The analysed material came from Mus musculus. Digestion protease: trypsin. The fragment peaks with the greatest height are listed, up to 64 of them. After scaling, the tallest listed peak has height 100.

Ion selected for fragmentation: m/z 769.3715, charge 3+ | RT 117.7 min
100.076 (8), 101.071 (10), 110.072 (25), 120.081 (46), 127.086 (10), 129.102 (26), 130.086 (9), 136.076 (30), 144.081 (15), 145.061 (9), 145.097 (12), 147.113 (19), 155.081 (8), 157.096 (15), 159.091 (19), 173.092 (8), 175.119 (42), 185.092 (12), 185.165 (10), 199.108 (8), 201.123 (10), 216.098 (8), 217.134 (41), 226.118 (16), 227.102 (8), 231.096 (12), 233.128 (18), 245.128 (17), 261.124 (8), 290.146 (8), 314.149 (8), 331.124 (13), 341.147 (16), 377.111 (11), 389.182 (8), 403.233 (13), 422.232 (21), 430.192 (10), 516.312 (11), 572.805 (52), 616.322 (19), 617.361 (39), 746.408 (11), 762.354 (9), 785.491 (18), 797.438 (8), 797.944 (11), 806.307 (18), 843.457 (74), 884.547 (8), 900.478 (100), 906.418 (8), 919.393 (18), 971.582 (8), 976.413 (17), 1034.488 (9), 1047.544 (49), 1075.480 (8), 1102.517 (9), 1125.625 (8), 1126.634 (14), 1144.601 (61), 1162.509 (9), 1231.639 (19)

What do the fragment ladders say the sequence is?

The precursor appears at m/z 769.3715 with charge 3+; its neutral mass is 2305.093 Da.

Series: y; read from: C-terminus; start: water plus a proton (19.018):
y1 175.119: +156.101 = R
y2 290.146: +115.027 = D
y3 403.233: +113.087 = L/I
y4 516.312: +113.079 = L/I
y5 617.361: +101.049 = T
y6 746.408: +129.047 = E
y7 843.457: +97.049 = P
y8 900.478: +57.021 = G
y9 1047.544: +147.066 = F
y10 1144.601: +97.057 = P
y11 1231.639: +87.038 = S
Step from the final y ion to the whole peptide (MH+): 1074.46 = a stretch of undetermined residues

The b series is read from the N-terminus and starts from a proton (1.007):
b2 145.061: +144.054 = maybe G + S; order not shown
b3 216.098: +71.037 = A
b4 331.124: +115.026 = D
b5 430.192: +99.068 = V
b? 806.307: +376.115 = a stretch of undetermined residues
b? 919.393: +113.086 = L/I
b? 976.413: +57.020 = G
b? 1075.480: +99.067 = V
b? 1162.509: +87.029 = S

From these steps alone: [gap 144.054]ADV[gap 376.115]LGVSPFGPETLLDR. L stands for leucine or isoleucine, which have the same mass.

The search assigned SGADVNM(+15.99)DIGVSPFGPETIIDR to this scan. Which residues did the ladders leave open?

SG weighs 144.053, for the gap of 144.054.
NM(+15.99)D weighs 376.105, for the gap of 376.115.
Total: 2305.090 Da calculated, 2305.093 Da from the precursor.

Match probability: 0.99
Identified fragments: 120.081 is imm F, 127.086 is int(GP-CO), 129.102 is int(GV-CO), 145.061 is b2, 155.081 is int(GP), 157.096 is int(GV), 175.119 is y1, 185.092 is int(SP), 199.108 is int(PE-CO), 216.098 is b3, 217.134 is int(PF-CO), 227.102 is int(PE), 231.096 is int(ET), 245.128 is int(PF), 290.146 is y2, 331.124 is b4, 377.111 is int(NM(+15.99)D), 389.182 is int(SPFG), 403.233 is y3, 422.232 is y7 2+, 430.192 is b5, 516.312 is y4, 572.805 is y10 2+, 616.322 is y11 2+, 617.361 is y5, 746.408 is y6, 806.307 is b8, 843.457 is y7, 900.478 is y8, 919.393 is b9, 976.413 is b10, 1047.544 is y9, 1075.480 is b11, 1144.601 is y10, 1162.509 is b12, 1231.639 is y11